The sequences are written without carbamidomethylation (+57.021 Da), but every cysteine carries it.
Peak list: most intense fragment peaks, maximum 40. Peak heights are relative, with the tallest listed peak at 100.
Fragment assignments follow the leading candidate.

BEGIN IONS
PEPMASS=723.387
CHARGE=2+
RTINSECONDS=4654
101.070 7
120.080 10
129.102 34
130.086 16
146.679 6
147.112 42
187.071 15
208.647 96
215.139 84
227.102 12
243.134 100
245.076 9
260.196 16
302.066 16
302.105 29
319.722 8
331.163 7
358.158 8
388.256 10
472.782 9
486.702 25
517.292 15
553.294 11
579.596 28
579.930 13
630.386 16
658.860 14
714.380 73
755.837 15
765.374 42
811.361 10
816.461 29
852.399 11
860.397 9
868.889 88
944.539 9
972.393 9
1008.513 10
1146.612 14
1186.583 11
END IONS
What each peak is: 147.11 = y1 +K | 260.20 = y2 +I | 388.26 = y3 +Q | 517.29 = y4 +E | 630.39 = y5 +I | 816.46 = y6 +W | 472.78 = y7^2 +K | 1146.61 = y9 +SD | 658.86 = y11^2 +GI | 187.07 = b2 +EG | 1186.58 = b10 | 129.10 = y1-18 | 130.09 = y1-17 | 714.38 = prec-18^2 | 331.16 = int. SDK | 101.07 = imm Q
Top hit: EGISDKWIEQIK (confidence 0.99)
Molecular formula: C65H104N16O21; Calculated mass: 1444.7562 Da; Intensity explained: 33%; Organism: Liquorilactobacillus hordei; Observed mass: 1444.759 Da; Residues the ladder does not order: S4-D5

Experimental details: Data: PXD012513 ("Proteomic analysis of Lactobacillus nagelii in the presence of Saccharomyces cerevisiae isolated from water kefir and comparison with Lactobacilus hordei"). Sample conditions: organism: Liquorilactobacillus hordei; strain: TMW 1.1822; material: whole culture cells; treatment: none (single culture); time: 10 hour; medium: water kefir medium. Proteins were cut into peptides with trypsin. Instrument used: Q Exactive HF. Fragmentation used: HCD.